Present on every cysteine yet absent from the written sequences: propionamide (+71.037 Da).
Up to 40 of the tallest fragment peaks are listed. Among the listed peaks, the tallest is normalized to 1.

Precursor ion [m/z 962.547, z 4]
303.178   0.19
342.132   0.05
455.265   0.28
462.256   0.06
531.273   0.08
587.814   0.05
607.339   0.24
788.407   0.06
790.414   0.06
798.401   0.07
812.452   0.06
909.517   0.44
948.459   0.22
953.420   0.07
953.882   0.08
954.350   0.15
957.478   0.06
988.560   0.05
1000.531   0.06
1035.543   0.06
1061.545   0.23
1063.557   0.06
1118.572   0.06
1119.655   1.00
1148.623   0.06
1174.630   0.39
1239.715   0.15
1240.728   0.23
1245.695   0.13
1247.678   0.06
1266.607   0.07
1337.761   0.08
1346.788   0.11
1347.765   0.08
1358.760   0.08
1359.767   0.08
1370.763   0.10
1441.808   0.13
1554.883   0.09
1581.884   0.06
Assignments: y10 = 1119.655; y8 = 909.517; b10 = 1174.630; y8^2 = 455.265; b5 = 607.339; b9 = 1061.545; b8 = 948.459; y2 = 303.178; y12 = 1346.788; b12 = 1370.763; b9^2 = 531.273; y7 = 812.452; int PED = 342.132; b10^2 = 587.814
Call: HIVWAPEDLLPVPLPKPDPVSSINLPLPPLIADQR
Match probability: 90%
PTMs: none
Formula: C181H288N44O48
Calculated mass: 3846.1448 Da
Explained intensity: 61%
From protein: Zinc finger CCCH domain-containing protein 6 (ZC3H6, P61129)
Protein positions: 876-910
Protein's organism: Homo sapiens

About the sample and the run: Species sampled: Homo sapiens. The enzyme used for digestion was trypsin. Fragmentation was carried out by HCD, with Q Exactive HF as the instrument.